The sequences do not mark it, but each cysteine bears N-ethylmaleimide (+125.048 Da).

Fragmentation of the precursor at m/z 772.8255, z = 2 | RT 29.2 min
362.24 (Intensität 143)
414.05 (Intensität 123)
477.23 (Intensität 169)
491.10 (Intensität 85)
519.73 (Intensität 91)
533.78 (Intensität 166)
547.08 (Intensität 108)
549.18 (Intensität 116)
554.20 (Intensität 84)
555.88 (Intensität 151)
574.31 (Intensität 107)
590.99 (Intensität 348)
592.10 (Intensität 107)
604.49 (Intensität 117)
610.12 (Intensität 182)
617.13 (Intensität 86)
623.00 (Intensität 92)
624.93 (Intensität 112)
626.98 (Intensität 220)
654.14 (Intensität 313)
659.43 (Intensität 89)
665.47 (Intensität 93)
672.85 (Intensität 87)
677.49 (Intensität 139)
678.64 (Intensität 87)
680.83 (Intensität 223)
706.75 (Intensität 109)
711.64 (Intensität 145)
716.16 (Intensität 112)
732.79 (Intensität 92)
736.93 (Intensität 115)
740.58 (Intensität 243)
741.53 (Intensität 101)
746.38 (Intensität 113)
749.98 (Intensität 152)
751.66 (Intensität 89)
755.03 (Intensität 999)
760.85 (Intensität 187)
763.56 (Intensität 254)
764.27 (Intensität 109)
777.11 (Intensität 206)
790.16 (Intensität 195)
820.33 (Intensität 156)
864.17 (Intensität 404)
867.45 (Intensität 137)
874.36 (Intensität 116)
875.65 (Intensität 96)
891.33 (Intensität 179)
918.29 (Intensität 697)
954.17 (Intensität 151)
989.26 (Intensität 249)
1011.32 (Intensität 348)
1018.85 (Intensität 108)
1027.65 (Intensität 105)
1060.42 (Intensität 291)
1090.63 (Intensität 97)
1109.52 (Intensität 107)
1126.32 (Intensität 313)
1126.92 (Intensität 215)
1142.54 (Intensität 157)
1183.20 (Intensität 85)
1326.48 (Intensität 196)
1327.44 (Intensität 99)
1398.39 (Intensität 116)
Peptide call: AM(+15.99)AEDFSWNNSTR
Confidence: 0.99
Elemental formula: C64H93N19O24S | Monoisotopic mass: 1543.6362 Da | Intensity explained: 23% | Bonds covered: 7 of 12 | Observed mass: 1543.636 Da | Residues whose order the peaks leave open: A1-M2, A3-E4, N10-R13
What each peak is: 477.23 (y4), 590.99 (y5), 592.10 (y5 iso1), 763.56 (precursor-H2O++), 777.11 (y6), 864.17 (y7), 954.17 (b8), 1011.32 (y8), 1126.32 (y9), 1326.48 (y11), 1327.44 (y11 iso1)

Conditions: Protease for the digest: trypsin. Spectra were recorded on Orbitrap Fusion Lumos using CID fragmentation. The fragment scans are low resolution (about ±0.5 m/z).